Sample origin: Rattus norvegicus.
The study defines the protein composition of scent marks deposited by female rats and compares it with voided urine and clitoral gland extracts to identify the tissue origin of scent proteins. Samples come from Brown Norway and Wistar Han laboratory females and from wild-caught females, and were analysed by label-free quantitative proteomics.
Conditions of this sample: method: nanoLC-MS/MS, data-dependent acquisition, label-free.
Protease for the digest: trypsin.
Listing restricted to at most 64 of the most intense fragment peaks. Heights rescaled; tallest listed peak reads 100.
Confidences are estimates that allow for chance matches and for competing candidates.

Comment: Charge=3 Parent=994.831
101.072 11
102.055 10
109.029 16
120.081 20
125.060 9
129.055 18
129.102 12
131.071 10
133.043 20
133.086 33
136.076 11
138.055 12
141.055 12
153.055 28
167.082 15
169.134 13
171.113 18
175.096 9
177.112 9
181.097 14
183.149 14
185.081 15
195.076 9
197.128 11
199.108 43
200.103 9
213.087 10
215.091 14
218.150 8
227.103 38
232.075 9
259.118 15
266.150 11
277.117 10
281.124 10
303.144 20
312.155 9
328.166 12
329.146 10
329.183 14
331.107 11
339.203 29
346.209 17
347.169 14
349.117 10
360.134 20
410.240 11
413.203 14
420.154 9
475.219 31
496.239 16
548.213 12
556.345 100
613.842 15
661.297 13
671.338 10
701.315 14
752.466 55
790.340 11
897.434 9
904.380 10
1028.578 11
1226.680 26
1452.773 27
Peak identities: 218.150: y2 | 346.209: y3 | 556.345: y5 | 752.466: y7 | 1028.578: y9 | 1226.680: y11 | 613.842: y11++ | 1452.773: y13 | 349.117: b3 | 420.154: b4 | 548.213: b5 | 661.297: b6 | 790.340: b7 | 904.380: b8 | 129.102: y1-H2O | 329.183: y3-NH3 | 331.107: b3-H2O | 339.203: internal-PIQ | 360.134: internal-C[Carbamidomethyl]AQ | 410.240: internal-PIQA | 413.203: internal-PSVE | 475.219: internal-EPTF | 671.338: internal-PTFEPV | 701.315: internal-PEPTFE | 101.072: imm(Q) | 102.055: imm(E) | 120.081: imm(F) | 133.043: imm(C(cam))
Top candidate: STC[Carbamidomethyl]AQLENPSVETLPEPTFEPVPIQAK
Confidence in the match: confident
Mods: carbamidomethylation on C3 | Calculated monoisotopic mass: 2981.4692 Da | Matched intensity: 51% | Bond coverage: 13 of 26 | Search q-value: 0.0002 | From protein: Angiotensinogen (Agt, P01015) | Protein positions: 40-66 | Protein's organism: Rattus norvegicus | Order taken from the database: S1-C3, P9-L14, P15-E16, P17-T18, F19-E20, P21-V22, P23-I24, A26-K27